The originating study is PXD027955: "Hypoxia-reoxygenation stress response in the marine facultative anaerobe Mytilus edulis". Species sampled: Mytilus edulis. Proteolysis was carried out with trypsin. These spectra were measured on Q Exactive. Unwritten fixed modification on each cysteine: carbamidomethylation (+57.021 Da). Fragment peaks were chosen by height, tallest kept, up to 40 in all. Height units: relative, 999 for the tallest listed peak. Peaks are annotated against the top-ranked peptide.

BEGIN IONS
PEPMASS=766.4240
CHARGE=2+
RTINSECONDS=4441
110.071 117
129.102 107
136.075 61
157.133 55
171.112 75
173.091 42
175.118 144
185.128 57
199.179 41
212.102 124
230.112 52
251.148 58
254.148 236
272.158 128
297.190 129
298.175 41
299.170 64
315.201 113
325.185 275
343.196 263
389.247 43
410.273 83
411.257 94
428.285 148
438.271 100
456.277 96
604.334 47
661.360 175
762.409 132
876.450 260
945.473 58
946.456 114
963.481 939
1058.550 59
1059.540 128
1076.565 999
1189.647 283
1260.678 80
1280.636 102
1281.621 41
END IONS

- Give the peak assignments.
  y1 +R at 175.12, y3 +LT at 389.25, y5 +SQ at 604.33, y6 +G at 661.36, y7 +T at 762.41, y8 +N at 876.45, y9 +S at 963.48, y10 +L at 1076.57, y11 +I at 1189.65, y12 +A at 1260.68, b2 +LG at 171.11, b3 +T at 272.16, b4 +A at 343.20, b5 +I at 456.28, y9-H2O at 945.47, y9-NH3 at 946.46, y10-H2O at 1058.55, y10-NH3 at 1059.54, b3-H2O at 254.15, b4-H2O at 325.19, b5-H2O at 438.27, a4 at 315.20, a5 at 428.29, int AI-CO at 157.13, int TA at 173.09, int AI at 185.13, int GTA-H2O at 212.10, int GTA at 230.11

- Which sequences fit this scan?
  LGTAILSNTGSQLTR - 99%

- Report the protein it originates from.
  LRRC16 (MEDL_34273, A0A8S3SGV3), residues 208 to 222.

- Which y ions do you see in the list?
  y1, y3, y5, y6, y7, y8, y9, y10, y11 and y12.